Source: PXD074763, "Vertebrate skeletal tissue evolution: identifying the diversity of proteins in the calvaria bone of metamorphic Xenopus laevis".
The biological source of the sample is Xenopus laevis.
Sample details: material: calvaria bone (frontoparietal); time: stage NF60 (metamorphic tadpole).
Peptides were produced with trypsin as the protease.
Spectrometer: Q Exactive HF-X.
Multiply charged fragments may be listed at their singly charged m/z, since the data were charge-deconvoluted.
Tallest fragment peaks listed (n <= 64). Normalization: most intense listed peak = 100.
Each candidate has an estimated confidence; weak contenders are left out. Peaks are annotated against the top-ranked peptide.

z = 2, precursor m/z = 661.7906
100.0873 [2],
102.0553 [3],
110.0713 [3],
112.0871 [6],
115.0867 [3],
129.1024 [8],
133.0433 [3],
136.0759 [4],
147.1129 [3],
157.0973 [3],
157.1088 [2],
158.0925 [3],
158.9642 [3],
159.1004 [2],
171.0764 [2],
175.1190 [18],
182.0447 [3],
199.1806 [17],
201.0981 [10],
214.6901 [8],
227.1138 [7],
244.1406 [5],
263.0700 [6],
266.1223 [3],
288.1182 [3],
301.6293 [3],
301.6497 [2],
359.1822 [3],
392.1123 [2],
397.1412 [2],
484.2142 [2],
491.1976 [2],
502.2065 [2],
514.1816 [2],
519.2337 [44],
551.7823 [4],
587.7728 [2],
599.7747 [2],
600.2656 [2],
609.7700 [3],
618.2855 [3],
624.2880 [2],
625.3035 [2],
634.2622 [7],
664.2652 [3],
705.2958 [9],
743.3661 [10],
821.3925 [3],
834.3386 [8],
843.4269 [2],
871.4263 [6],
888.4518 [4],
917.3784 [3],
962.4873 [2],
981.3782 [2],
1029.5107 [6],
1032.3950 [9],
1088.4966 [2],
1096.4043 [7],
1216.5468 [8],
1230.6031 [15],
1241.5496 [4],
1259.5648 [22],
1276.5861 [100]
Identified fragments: 175.1190 -> y1 +R, 519.2337 -> y4 +PSC[Carbamidomethyl], 634.2622 -> y5 +D, 705.2958 -> y6 +A, 834.3386 -> y7 +E, 981.3782 -> y8 +M[Oxidation], 491.1976 -> y8^2+, 1096.4043 -> y9 +D, 618.2855 -> b5, 157.1088 -> y1-18, 158.0925 -> y1-17, 502.2065 -> y4-17, 917.3784 -> y8-64, 600.2656 -> b5-18, 199.1806 -> a2, 392.1123 -> internal DM[Oxidation]E, 102.0553 -> E immonium, 112.0871 -> R-17 immonium, 133.0433 -> C(cam) immonium
What it could be:
1. LLDM[Oxidation]EADPSC[Carbamidomethyl]R - confident, 99%
Precursor error: +1.8 ppm
Share of listed intensity explained: 32%
Bond coverage: 7 of 10
Neutral mass: 1321.567 Da
Stretches of unproven order: P8-C10